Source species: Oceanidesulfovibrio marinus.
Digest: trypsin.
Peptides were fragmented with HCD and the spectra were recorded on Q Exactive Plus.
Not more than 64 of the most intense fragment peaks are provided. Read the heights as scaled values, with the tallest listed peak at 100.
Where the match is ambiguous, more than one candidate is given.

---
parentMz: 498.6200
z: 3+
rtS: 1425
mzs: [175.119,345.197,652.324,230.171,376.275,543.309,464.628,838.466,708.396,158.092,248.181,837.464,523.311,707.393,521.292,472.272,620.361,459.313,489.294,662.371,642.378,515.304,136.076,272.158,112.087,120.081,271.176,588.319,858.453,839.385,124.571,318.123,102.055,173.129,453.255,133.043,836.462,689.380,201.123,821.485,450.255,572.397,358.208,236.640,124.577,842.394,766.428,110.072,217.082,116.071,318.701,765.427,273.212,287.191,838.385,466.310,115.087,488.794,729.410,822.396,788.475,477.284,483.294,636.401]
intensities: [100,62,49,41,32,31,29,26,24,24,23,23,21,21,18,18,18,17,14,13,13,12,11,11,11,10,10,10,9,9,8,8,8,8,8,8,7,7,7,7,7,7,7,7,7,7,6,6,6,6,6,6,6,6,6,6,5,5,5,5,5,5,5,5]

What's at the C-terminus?
Lysine (K).

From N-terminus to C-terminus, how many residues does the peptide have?
A total of 9 residues.

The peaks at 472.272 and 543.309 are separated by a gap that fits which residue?
The spacing of 71.037 matches alanine (A), whose residue mass is 71.037.

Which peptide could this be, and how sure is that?
[+229.1629]-NQAVSELM[+15.9949]K[+229.1629]
P(correct): 0.99

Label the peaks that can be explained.
imm E (102.055) | tag ion (230.171) | y3++ (318.701) | y1+ (376.275) | y2-CH4SO+ (459.313) | b2+ (472.272) | p-CH4SO+++ (477.284) | y2+ (523.311) | b3+ (543.309) | y3-CH4SO+ (572.397) | y3+ (636.401) | b4+ (642.378) | b5+ (729.410) | y5-CH4SO+ (788.475) | b6+ (858.453)

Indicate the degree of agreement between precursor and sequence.
Since the calculated m/z is 498.6181, the error works out to +3.8 ppm.

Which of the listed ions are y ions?
y1, y2 and y3.